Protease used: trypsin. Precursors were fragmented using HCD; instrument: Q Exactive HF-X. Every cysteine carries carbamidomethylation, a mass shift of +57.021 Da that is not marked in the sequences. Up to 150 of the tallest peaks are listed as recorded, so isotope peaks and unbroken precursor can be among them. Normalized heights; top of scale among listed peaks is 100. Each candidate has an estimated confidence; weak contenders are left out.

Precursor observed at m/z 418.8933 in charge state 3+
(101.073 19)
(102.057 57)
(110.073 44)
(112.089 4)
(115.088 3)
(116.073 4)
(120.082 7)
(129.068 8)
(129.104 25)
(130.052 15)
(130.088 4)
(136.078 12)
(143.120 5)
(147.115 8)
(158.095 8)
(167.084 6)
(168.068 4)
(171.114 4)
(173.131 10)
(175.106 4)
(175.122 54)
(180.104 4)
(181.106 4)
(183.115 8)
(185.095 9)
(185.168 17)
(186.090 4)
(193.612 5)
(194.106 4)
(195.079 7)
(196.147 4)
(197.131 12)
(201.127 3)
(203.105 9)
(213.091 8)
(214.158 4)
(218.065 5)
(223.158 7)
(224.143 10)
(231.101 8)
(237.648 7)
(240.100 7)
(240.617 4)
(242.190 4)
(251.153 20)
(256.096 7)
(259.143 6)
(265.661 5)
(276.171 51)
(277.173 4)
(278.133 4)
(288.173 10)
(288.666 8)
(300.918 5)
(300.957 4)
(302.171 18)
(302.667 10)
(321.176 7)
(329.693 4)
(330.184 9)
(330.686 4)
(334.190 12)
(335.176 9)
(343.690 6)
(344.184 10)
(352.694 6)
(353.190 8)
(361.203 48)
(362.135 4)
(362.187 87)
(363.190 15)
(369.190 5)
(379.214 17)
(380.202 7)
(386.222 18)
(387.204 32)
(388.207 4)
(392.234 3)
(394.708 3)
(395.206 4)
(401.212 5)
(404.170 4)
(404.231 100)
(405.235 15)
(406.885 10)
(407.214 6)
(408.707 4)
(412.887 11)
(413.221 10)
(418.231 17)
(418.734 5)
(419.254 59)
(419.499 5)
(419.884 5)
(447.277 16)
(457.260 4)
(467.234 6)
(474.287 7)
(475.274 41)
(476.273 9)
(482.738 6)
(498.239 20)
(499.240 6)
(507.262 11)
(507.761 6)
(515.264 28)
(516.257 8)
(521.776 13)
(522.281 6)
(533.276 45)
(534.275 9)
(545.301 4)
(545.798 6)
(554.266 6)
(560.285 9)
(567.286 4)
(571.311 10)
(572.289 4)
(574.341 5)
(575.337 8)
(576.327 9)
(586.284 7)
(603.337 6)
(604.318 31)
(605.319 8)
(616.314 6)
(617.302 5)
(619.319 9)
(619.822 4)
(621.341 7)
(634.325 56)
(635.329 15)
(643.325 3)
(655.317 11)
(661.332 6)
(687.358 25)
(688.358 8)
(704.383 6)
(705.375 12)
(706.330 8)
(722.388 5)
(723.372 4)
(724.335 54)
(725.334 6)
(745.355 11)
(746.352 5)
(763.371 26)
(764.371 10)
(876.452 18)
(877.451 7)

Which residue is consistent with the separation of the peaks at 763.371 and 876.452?
The step is 113.081; leucine or isoleucine (L/I) has residue mass 113.084 and matches it.

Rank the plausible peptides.
#1 QIHLETEQTR (confidence 99%)

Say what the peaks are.
175.122 = y1; 276.171 = y2; 404.231 = y3; 533.276 = y4; 634.325 = y5; 763.371 = y6; 876.452 = y7; 507.262 = y8 2+; 379.214 = b3; 621.341 = b5; 722.388 = b6; 158.095 = y1-NH3; 259.143 = y2-NH3; 386.222 = y3-H2O; 387.204 = y3-NH3; 193.612 = y3-H2O 2+; 194.106 = y3-NH3 2+; 515.264 = y4-H2O; 616.314 = y5-H2O; 617.302 = y5-NH3; 745.355 = y6-H2O; 224.143 = b2-H2O; 361.203 = b3-H2O; 362.187 = b3-NH3; 474.287 = b4-H2O; 475.274 = b4-NH3; 237.648 = b4-H2O 2+; 603.337 = b5-H2O; 604.318 = b5-NH3; 302.171 = b5-H2O 2+; 704.383 = b6-H2O; 352.694 = b6-H2O 2+; 353.190 = b6-NH3 2+; 101.073 = a1; 214.158 = a2; 412.887 = precursor-H2O 3+; 203.105 = int(ET-CO); 213.091 = int(ET-H2O); 223.158 = int(IH-CO); 231.101 = int(ET); 251.153 = int(IH); 344.184 = int(LET); 102.057 = immonium E; 110.073 = immonium H; 112.089 = immonium R-NH3; 277.173 = y2 13C; 363.190 = b3-NH3 13C; 388.207 = y3-NH3 13C; 405.235 = y3 13C; 413.221 = precursor-H2O 3+ 13C; 476.273 = b4-NH3 13C; 507.761 = y8 2+ 13C; 534.275 = y4 13C; 605.319 = b5-NH3 13C; 635.329 = y5 13C; 746.352 = y6-H2O 13C; 764.371 = y6 13C; 877.451 = y7 13C